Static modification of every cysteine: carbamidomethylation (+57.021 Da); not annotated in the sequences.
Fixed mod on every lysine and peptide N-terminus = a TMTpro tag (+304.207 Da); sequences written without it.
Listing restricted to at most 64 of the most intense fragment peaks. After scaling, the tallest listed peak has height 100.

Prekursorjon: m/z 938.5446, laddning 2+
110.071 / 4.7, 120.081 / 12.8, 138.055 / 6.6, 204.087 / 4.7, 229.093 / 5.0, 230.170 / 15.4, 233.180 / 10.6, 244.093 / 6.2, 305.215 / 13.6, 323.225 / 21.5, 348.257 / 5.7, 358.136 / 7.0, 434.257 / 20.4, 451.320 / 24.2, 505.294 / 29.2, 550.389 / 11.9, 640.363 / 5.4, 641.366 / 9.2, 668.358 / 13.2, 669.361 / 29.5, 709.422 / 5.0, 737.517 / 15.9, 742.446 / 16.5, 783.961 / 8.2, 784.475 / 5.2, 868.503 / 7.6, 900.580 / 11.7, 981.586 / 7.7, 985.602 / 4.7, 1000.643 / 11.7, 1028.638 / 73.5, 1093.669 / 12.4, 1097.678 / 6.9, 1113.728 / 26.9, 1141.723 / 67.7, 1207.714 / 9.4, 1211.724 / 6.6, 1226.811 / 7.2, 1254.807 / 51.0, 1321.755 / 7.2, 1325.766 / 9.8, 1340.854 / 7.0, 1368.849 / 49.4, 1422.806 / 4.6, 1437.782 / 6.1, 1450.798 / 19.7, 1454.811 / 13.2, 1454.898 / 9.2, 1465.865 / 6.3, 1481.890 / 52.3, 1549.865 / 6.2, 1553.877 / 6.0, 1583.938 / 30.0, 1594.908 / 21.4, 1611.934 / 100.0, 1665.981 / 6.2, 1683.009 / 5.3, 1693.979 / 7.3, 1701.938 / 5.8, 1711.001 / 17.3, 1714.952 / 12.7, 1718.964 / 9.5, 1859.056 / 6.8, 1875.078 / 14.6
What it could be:
#1 KYQILNNEVF - 99%
Modified residues: only the fixed ones
Molecular formula: C75[13C]14H140N16[15N]4O23
Calculated mass: 1875.0751 Da
Intensity explained: 53%
Backbone bonds with an ion: 8 of 9
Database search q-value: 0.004
Order not fixed by the main ion series: N7-E8
Matched peaks:
- 120.081: imm. F
- 229.093: NN internal
- 244.093: NE internal
- 305.215: tag ion
- 358.136: NNE internal
- 737.517: b1
- 900.580: b2
- 1000.643: a3
- 1028.638: b3
- 1113.728: a4
- 1141.723: b4
- 1226.811: a5
- 1254.807: b5
- 1340.854: a6
- 1368.849: b6
- 1465.865: b7-NH3
- 1583.938: a8
- 1594.908: b8-NH3
- 1611.934: b8
- 1683.009: a9
- 1693.979: b9-NH3
- 1711.001: b9

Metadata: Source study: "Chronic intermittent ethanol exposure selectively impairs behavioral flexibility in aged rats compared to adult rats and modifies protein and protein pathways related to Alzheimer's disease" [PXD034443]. The analysed material came from Rattus norvegicus. Sample conditions: material: hippocampus; time: aged (70 weeks old at start); tmt mix: ethanol gavage and water gavage rats; fraction: 12. The protease used was trypsin. MS used: Q Exactive HF.